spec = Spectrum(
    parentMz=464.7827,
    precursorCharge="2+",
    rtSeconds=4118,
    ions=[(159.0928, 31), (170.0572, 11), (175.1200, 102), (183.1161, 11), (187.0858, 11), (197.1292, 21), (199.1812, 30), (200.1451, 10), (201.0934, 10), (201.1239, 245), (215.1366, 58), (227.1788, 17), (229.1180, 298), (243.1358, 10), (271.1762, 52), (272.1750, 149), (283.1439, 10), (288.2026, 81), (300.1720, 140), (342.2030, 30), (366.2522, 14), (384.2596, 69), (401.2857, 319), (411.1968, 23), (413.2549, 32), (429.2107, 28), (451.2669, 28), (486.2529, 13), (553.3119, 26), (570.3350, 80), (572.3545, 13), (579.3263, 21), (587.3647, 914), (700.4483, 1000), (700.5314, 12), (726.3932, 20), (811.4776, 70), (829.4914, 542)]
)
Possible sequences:
1. VEIWLIR	99%
PTMs: none; Molecular formula: C45H73N11O10; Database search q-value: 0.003; Neutral mass: 927.551 Da
What each peak is: y5 (700.4483) | y4 (587.3647) | y6 (829.4914) | y3 (401.2857) | b2 (229.1180) | a2 (201.1239) | int(IW-CO) (272.1750) | int(IW) (300.1720) | y1 (175.1200) | y2 (288.2026) | y4-NH3 (570.3350) | y6-H2O (811.4776) | y3-NH3 (384.2596) | int(EI-CO) (215.1366) | y2-NH3 (271.1762) | int(IWL) (413.2549) | Imm-W (159.0928) | b3 (342.2030) | int(EIW) (429.2107) | int(EI) (243.1358)

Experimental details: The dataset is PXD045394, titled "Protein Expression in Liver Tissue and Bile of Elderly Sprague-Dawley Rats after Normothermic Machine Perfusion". This one is from Rattus norvegicus. Sample conditions: strain: Sprague-Dawley; material: liver tissue. Proteolysis: trypsin. Acquisition instrument: impact II.